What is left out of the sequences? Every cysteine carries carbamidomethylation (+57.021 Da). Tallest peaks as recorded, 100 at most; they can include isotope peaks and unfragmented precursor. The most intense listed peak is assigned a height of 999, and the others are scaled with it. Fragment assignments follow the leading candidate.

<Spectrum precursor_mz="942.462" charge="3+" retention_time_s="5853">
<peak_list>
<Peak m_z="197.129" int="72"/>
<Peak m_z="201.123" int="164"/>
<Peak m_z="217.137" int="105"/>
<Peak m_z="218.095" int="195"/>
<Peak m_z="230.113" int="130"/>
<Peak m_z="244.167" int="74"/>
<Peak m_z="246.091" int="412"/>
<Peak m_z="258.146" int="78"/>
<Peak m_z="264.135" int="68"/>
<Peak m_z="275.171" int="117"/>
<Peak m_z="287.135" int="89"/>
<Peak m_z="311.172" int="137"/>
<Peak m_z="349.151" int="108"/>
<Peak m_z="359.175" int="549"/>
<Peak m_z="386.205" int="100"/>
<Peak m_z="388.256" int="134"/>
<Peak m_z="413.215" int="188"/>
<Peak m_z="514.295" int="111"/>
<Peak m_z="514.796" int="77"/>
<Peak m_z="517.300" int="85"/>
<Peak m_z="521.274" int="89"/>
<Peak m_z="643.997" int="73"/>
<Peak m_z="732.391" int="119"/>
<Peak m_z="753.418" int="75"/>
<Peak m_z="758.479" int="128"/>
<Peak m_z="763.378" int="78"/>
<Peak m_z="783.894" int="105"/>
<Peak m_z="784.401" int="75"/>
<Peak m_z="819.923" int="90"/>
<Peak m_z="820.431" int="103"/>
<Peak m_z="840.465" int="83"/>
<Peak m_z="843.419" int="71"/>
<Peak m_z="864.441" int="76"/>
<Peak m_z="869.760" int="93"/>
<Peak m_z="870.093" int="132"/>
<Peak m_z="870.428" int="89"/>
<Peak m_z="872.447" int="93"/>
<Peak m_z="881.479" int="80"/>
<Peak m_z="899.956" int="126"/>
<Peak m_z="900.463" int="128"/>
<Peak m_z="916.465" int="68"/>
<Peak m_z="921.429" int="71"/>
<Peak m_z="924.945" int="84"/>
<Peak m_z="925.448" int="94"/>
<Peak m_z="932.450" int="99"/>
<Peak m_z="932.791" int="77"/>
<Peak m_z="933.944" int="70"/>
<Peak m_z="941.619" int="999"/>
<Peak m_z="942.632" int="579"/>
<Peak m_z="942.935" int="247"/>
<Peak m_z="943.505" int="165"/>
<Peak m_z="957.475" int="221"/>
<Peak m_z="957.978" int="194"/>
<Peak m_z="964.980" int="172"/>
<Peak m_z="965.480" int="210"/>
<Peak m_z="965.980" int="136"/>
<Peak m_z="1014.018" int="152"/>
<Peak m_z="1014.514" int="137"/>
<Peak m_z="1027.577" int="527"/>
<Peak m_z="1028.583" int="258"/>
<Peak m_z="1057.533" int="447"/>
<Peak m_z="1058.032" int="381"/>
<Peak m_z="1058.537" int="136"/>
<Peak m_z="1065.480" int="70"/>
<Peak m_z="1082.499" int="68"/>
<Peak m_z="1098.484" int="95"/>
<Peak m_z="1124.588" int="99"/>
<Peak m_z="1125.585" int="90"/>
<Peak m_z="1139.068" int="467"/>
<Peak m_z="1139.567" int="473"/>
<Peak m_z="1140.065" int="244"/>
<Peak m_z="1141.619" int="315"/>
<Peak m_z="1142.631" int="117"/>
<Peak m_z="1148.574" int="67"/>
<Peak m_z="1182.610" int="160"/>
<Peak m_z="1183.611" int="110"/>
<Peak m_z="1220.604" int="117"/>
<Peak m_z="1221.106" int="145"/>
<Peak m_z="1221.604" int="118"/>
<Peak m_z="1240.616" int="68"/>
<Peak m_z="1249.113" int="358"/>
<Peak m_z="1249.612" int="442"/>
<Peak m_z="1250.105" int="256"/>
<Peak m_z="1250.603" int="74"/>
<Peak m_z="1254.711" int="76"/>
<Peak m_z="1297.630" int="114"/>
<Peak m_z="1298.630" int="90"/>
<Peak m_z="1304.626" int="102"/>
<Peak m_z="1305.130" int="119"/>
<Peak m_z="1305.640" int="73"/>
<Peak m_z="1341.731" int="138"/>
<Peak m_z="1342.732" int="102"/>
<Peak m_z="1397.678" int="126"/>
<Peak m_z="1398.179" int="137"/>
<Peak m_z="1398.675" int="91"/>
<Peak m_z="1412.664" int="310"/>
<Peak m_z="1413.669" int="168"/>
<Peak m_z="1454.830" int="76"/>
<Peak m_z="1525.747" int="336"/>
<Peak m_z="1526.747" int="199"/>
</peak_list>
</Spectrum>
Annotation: 201.123 = b2, 230.113 = internal-TQ, 258.146 = y2-NH3, 275.171 = y2, 287.135 = internal-TQG, 311.172 = b3-H2O, 349.151 = internal-QGY, 386.205 = b4, 388.256 = y3, 514.295 = y9 2+, 514.796 = y9 2+ isotope, 517.300 = y4, 758.479 = y6, 899.956 = y16 2+, 900.463 = y16 2+ isotope, 957.475 = y17 2+, 957.978 = y17 2+ isotope, 1014.018 = y18 2+, 1014.514 = y18 2+ isotope, 1027.577 = y9, 1028.583 = y9 isotope, 1057.533 = y19 2+, 1058.032 = y19 2+ isotope, 1058.537 = y19 2+ 2nd isotope, 1124.588 = y10-NH3, 1125.585 = y10-NH3 isotope, 1139.068 = y20 2+, 1139.567 = y20 2+ isotope, 1140.065 = y20 2+ 2nd isotope, 1141.619 = y10, 1142.631 = y10 isotope, 1220.604 = y21 2+, 1221.106 = y21 2+ isotope, 1221.604 = y21 2+ 2nd isotope, 1240.616 = y22-NH3 2+, 1249.113 = y22 2+, 1249.612 = y22 2+ isotope, 1250.105 = y22 2+ 2nd isotope, 1250.603 = y22 2+ 3rd isotope, 1254.711 = y11, 1304.626 = y23-NH3 2+, 1305.130 = y23-NH3 2+ isotope, 1305.640 = y23-NH3 2+ 2nd isotope, 1341.731 = y12, 1342.732 = y12 isotope, 1454.830 = y13
Top candidate: VTQGYYSLDNDDLSINPGDKLELQK, probability 0.90
Modified residues: none; Chemical formula: C123H193N31O45; Theoretical neutral mass: 2824.3767 Da; Intensity explained: 49%; Bond coverage: 17 of 24; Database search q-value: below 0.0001; Precursor neutral mass: 2824.364 Da

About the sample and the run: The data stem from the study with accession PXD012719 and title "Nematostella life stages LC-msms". Sampled organism(s): Nematostella vectensis. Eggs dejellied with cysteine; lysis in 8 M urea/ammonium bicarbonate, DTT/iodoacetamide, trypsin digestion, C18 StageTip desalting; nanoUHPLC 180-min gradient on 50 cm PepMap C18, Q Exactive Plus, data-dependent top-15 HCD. Cleaved with trypsin. The experiment used HCD for fragmentation.